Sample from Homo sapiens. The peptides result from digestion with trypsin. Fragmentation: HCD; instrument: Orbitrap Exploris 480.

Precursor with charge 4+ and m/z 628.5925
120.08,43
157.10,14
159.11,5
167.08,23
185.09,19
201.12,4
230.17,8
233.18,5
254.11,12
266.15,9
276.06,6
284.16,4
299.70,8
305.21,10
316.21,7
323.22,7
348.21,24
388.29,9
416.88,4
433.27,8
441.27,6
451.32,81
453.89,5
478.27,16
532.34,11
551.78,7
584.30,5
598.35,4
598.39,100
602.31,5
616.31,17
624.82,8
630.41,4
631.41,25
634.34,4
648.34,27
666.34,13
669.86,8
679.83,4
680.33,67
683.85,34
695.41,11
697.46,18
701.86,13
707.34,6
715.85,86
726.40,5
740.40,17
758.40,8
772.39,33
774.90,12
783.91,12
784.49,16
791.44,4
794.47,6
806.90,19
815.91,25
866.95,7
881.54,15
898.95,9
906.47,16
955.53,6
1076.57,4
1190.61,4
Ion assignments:
451.32,y1 +K(tmtpro)
598.39,y2 +F
299.70,y2²⁺
697.46,y3 +V
784.49,y4 +S
881.54,y5 +P
441.27,y5²⁺
955.53,b5
478.27,b5²⁺
551.78,b6²⁺ +M(ox)
616.31,b7²⁺ +E
680.33,b8²⁺ +Q
453.89,b8³⁺
715.85,b9²⁺ +A
772.39,b10²⁺ +L
815.91,b11²⁺ +S
707.34,b9-NH3²⁺
806.90,b11-H2O²⁺
898.95,b13-H2O²⁺
157.10,SP-CO internal
167.08,SP-H2O internal
185.09,SP internal
201.12,LS internal
266.15,PSV-H2O internal
284.16,PSV internal
120.08,immonium F
305.21,intact tag
Best candidate: (tmtpro)-HRLEDM(ox)EQALSPSVFK(tmtpro)
Estimated confidence: confident
Mods: a TMTpro tag on the N-terminus, oxidation on M6 and a TMTpro tag on K16
Monoisotopic mass: 2510.3448 Da
Precursor error: -1.6 ppm
Explained intensity: 65%
Bonds covered: 11 of 15
Observed mass: 2510.341 Da
Further peaks fit a co-eluting peptide: (tmtpro)-QVVC(cam)DLGNPM(ox)K(tmtpro), charge 3, m/z 629.01; its peaks: b2 532.34, y2 598.35, b3 631.41, y3 695.41, b4 791.44, b5 906.47, b7 1076.57, b8 1190.61